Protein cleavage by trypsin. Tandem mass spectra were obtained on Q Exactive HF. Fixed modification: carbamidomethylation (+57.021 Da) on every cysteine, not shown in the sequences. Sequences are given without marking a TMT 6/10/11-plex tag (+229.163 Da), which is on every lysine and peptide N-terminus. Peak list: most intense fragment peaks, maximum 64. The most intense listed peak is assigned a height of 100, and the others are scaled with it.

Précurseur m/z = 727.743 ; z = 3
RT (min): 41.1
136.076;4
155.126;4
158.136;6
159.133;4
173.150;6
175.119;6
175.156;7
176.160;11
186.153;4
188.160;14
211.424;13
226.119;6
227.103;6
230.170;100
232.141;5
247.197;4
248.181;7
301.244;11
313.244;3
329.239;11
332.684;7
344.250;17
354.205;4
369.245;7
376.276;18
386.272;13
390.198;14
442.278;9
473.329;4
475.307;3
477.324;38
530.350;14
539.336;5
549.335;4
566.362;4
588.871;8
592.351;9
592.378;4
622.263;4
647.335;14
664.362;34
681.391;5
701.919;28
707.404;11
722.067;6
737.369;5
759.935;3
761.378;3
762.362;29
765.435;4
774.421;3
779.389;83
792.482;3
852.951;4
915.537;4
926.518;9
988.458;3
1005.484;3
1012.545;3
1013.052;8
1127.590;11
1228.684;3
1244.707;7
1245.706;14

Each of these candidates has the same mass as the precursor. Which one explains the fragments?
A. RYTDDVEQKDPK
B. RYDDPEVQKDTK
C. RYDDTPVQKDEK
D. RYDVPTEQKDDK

It is B, RYDDPEVQKDTK.

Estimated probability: 0.99
Explained peaks: 230.170: tag ion, 779.389: b4, 477.324: y2, 664.362: b3, 762.362: b4-17, 701.919: y8(2+), 376.276: y1, 647.335: b3-17, 390.198: b4(2+), 386.272: b1, 926.518: int(PEVQKD), 592.351: y3, 588.871: y6(2+), 332.684: b3(2+), 722.067: p-17(3+), 227.103: int(PE), 539.336: y5(2+), 852.951: b10(2+), 549.335: b2, 136.076: imm. Y, 1005.484: b6, 761.378: b4-18, 988.458: b6-17, 475.307: y4(2+)